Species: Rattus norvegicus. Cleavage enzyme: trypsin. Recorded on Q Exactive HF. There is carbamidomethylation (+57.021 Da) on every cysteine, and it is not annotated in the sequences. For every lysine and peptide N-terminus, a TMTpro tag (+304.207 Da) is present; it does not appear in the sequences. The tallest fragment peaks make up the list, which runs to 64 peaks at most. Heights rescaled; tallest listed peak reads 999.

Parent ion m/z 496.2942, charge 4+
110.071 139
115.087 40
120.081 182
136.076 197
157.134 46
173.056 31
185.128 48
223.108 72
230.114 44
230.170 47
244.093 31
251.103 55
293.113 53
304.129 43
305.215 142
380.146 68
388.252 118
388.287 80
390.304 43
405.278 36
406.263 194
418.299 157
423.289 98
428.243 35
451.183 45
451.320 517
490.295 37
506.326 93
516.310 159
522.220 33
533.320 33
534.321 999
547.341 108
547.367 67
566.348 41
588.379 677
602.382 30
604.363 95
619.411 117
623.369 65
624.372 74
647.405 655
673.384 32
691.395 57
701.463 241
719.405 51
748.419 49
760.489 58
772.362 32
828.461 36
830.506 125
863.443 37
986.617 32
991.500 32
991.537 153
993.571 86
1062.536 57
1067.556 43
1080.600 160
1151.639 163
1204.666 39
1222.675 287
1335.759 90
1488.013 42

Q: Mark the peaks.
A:
  534.32 b2
  588.38 y2
  647.41 b3
  451.32 y1
  1222.68 y8
  701.46 y3
  136.08 imm Y
  406.26 b1
  1151.64 y7
  1080.60 y6
  516.31 b2-H2O
  305.22 whole tag
  110.07 imm H
  830.51 y4
  619.41 a3
  506.33 a2
  1335.76 y9
  993.57 y5
  223.11 internal-SY-CO
  380.15 internal-SYE
  760.49 b4
  251.10 internal-SY
  293.11 internal-YE
  185.13 internal-LA
  157.13 internal-LA-CO
  451.18 internal-ASYE
  230.11 internal-AAS
  1204.67 y8-H2O

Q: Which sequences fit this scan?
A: TQILAASYELHK (99%)